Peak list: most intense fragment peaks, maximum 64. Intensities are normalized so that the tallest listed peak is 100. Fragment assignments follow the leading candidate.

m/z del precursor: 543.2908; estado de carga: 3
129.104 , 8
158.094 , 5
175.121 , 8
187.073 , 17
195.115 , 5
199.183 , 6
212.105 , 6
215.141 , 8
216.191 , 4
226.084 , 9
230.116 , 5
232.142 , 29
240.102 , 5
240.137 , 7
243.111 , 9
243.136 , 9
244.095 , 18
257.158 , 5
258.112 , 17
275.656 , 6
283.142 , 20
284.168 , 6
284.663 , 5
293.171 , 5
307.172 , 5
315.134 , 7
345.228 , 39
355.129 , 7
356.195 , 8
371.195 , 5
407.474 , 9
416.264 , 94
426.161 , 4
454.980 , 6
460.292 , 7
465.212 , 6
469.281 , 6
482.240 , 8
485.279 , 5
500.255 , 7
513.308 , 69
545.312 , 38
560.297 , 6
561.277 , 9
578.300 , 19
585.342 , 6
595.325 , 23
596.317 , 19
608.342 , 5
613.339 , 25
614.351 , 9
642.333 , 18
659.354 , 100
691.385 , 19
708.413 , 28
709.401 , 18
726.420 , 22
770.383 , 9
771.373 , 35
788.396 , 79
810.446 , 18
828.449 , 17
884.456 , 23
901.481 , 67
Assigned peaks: 175.12 is y1 +R, 232.14 is y2 +G, 345.23 is y3 +L, 416.26 is y4 +A, 545.31 is y5 +E, 659.35 is y6 +N, 788.40 is y7 +E, 901.48 is y8 +L, 500.26 is b4, 613.34 is b5 +L, 307.17 is b5^2+, 726.42 is b6 +I, 158.09 is y1-NH3, 642.33 is y6-NH3, 770.38 is y7-H2O, 771.37 is y7-NH3, 884.46 is y8-NH3, 240.14 is b2-H2O, 482.24 is b4-H2O, 595.33 is b5-H2O, 596.32 is b5-NH3, 708.41 is b6-H2O, 709.40 is b6-NH3, 585.34 is a5, 215.14 is int LE-CO, 226.08 is int EN-H2O, 243.11 is int NQ, 243.14 is int LE, 244.10 is int EN, 315.13 is int NEA, 356.20 is int NQL, 371.20 is int EALG, 469.28 is int NQLI
Hits: {"EKNQLILENEALGR with an M+1 precursor": "90%"}
Modified residues: none
Molecular formula: C69H119N21O24

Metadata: Organism(s): Homo sapiens. enzyme=trypsin. The technique used to fragment the peptides was HCD.